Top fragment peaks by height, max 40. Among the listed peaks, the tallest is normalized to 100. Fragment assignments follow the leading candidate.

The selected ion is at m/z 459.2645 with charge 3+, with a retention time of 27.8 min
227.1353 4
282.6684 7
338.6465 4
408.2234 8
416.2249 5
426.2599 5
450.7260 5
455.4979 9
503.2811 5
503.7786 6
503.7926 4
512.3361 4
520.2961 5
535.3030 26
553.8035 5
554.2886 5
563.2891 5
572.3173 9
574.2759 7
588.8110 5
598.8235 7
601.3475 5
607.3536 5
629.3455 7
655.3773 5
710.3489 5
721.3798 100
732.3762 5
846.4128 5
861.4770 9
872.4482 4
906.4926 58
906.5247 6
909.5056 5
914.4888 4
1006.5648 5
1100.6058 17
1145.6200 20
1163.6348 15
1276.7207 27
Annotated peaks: 535.3030: y4 | 721.3798: y5 +W | 906.4926: y6 +K[Carbamidomethyl] | 503.2811: y7^2+ +V | 553.8035: y8^2+ +T | 1163.6348: y9 +G | 1276.7207: y10 +L | 601.3475: b10^2+ | 1145.6200: y9-H2O | 572.3173: int. TVK[Carbamidomethyl]W | 503.7786: y7^2+ iso1
Best candidate: VLGTVK[Carbamidomethyl]WFNVR (0.90)
Molecular formula: C65H102N18O15; Calculated monoisotopic mass: 1374.7772 Da; Error: -4.0 ppm; Cleavages seen: 8 of 10; Neutral mass: 1374.772 Da; Residues whose order the peaks leave open: F8-V10

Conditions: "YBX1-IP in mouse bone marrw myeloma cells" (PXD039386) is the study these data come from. The sample comes from Mus musculus. Experimental condition: material: bone marrow myeloma cells; treatment: immunoprecipitation with anti-YBX1 antibody; extract: YBX1 immunoprecipitate, in-gel trypsin digest. Proteolysis was carried out with trypsin. The peptide ions were fragmented by CID; the mass spectrometer was Q Exactive HF.